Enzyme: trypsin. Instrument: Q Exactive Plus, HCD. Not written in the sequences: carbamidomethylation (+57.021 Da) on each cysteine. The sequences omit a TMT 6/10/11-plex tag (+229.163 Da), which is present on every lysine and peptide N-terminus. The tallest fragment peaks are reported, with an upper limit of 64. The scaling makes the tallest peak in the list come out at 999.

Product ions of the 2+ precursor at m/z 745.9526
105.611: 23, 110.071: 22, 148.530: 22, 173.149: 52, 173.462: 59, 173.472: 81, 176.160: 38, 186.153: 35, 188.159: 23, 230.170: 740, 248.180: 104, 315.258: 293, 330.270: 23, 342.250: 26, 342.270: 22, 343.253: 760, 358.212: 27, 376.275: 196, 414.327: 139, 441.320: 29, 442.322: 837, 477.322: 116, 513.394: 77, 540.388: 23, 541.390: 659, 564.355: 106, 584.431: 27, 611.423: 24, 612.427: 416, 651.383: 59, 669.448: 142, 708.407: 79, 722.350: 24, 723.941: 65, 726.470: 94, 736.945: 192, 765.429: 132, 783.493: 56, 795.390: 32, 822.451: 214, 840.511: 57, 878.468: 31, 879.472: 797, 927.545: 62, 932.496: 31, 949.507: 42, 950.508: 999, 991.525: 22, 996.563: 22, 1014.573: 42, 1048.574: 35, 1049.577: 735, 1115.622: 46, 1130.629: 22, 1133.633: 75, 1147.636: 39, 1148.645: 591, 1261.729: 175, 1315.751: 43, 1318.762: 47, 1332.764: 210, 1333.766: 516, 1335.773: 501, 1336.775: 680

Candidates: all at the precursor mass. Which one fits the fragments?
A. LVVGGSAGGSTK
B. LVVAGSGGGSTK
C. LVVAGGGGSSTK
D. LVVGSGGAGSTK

Best fit: C
How many b and y ions does each candidate match? 12 for A, 16 for B, 22 for C and 12 for D.

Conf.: 99%
Fragment ions: 230.170: intact tag; 315.258: a1; 343.253: b1; 376.275: y1; 414.327: a2; 442.322: b2; 477.322: y2; 513.394: a3; 541.390: b3; 564.355: y3; 584.431: a4; 612.427: b4; 651.383: y4; 669.448: b5; 708.407: y5; 726.470: b6; 736.945: prec-H2O++; 765.429: y6; 783.493: b7; 822.451: y7; 840.511: b8; 879.472: y8; 927.545: b9; 932.496: y9-H2O; 950.508: y9; 996.563: b10-H2O; 1014.573: b10; 1049.577: y10; 1115.622: b11; 1130.629: y11-H2O; 1148.645: y11